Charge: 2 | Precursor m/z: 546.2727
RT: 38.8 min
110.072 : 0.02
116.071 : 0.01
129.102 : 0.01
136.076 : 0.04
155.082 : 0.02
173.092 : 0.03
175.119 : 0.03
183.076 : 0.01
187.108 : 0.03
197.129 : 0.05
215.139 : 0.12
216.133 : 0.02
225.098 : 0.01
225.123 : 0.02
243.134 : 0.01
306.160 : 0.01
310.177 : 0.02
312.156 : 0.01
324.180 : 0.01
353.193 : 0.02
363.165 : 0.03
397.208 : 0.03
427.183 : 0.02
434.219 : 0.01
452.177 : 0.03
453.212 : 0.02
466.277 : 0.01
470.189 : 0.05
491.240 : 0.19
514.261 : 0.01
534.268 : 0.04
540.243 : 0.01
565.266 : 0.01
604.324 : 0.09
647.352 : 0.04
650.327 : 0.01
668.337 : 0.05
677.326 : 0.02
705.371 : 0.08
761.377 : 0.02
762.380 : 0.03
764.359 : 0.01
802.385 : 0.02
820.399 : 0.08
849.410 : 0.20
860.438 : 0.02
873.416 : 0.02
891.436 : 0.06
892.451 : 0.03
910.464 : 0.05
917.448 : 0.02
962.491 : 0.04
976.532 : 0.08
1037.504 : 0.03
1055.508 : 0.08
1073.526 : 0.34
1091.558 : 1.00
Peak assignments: y2 310.177, y3 397.208, y4 534.268, y5 647.352, y5²⁺ 324.180, y6 762.380, y7 849.410, y8 962.491, b2 243.134, b8 910.464, b2-H2O 225.123, b3-H2O 312.156, b4-H2O 427.183, b6-H2O 677.326, b7-H2O 764.359, b8-H2O 892.451, a2 215.139, int HSK 353.193, int SDLH 453.212, int LHSK 466.277, Imm-H 110.072, Imm-Y 136.076
Suggested sequence: ELSDLHSKY, 0.99
Formula: C48H74N12O17; Monoisotopic mass: 1090.5295 Da; Intensity explained: 23%; Backbone bonds with an ion: 8 of 8; Protein match: Envoplakin (EVPL, Q92817); Position in protein: 1172-1180; Residues whose order the peaks leave open: none
Likely co-fragmented peptide: EAADTIGQMR [z=2] - y1 175.119, y2 306.160, y3 434.219, y4 491.240, y5 604.324, y6 705.371, y7 820.399, y8 891.436

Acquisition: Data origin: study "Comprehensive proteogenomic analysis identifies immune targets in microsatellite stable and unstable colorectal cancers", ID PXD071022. Species of origin: Homo sapiens. Conditions of this sample: material: primary tumor tissue (colon); clinical group: colorectal adenocarcinoma; extract: HLA class I peptides (W6/32 immunoprecipitation). No protease step here; the peptides were measured undigested. For these measurements the instrument was Orbitrap Ascend.